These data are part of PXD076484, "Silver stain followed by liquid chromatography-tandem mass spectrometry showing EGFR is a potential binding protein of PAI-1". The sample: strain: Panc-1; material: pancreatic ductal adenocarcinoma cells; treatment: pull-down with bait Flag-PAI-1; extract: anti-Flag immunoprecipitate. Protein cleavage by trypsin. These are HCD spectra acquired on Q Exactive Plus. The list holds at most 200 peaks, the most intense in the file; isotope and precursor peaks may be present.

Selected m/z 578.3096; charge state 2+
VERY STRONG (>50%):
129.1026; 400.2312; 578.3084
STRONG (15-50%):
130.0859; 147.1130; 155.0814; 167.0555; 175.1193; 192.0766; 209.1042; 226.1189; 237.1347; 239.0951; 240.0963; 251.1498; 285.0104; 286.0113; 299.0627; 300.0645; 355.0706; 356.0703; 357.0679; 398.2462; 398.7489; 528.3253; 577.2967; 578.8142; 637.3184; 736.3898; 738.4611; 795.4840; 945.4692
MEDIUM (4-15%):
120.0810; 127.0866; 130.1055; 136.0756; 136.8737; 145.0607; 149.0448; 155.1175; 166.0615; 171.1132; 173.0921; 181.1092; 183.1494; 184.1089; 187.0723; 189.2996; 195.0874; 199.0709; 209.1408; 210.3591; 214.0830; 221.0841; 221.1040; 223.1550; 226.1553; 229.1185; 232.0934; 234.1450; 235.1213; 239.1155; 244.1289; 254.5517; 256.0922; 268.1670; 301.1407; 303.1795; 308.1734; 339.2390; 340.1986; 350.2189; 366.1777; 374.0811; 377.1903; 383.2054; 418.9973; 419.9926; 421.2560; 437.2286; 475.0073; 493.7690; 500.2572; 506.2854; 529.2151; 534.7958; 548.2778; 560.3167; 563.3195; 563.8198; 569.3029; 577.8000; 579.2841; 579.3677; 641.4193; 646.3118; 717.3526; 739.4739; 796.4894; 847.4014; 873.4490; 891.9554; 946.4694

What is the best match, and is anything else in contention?
SGSEGPLKPGAR (prob. 99%)

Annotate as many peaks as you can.
b2 (145.06), y1 (175.12), b3-H2O (214.08), internal PGA (226.12), b3 (232.09), internal GPL (268.17), y3 (303.18), internal PLK (339.24), y4-NH3 (383.21), y8²⁺ (398.25), y8²⁺+i (398.75), y4 (400.23), y10²⁺ (506.29), y5 (528.33), y11²⁺ (534.80), parent-H2O²⁺ (569.30), parent²⁺ (578.31), parent²⁺+i (578.81), y6 (641.42), y7 (738.46), y8 (795.48), y8+i (796.49)

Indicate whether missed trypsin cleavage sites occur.
No, none.

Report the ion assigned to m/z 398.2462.
Assignment for m/z 398.2462: y8²⁺, i.e. the last 8 residues (GPLKPGAR), charge 2+.